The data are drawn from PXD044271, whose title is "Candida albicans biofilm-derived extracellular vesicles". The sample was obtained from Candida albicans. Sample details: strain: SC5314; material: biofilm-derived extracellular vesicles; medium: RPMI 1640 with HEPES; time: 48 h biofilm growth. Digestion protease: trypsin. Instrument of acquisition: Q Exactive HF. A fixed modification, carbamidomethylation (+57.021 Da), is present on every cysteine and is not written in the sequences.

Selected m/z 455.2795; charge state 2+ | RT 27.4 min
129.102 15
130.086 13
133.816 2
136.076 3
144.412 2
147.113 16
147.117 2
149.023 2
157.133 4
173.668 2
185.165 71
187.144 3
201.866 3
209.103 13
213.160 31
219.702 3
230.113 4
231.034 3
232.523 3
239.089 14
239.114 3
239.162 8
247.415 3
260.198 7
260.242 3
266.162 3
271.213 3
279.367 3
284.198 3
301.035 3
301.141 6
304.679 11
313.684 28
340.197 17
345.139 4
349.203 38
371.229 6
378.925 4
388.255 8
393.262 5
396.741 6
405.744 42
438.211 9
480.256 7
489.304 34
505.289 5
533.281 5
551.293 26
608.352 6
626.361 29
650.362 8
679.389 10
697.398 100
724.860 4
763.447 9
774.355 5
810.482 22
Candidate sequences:
1) VLAHTQIK - almost certain, 99%
Formula: C41H72N12O11
Error: +0.1 ppm
Backbone bonds with an ion: 7 of 7
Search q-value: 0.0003
Fragment assignments: {"y1-H2O+": 129.102, "y1-NH3+": 130.086, "y1+": 147.113, "a2+": 185.165, "int(AH)": 209.103, "b2+": 213.160, "int(TQ)": 230.113, "int(HT)": 239.114, "y2+": 260.198, "b3+": 284.198, "y5-H2O++": 304.679, "y5++": 313.684, "y6-H2O++": 340.197, "y6++": 349.203, "y3-NH3+": 371.229, "y3+": 388.255, "y7-H2O++": 396.741, "y7++": 405.744, "int(AHTQ)": 438.211, "int(HTQI)": 480.256, "y4+": 489.304, "y5-H2O+": 608.352, "y5+": 626.361, "b6+": 650.362, "y6-H2O+": 679.389, "y6+": 697.398, "b7+": 763.447, "y7+": 810.482}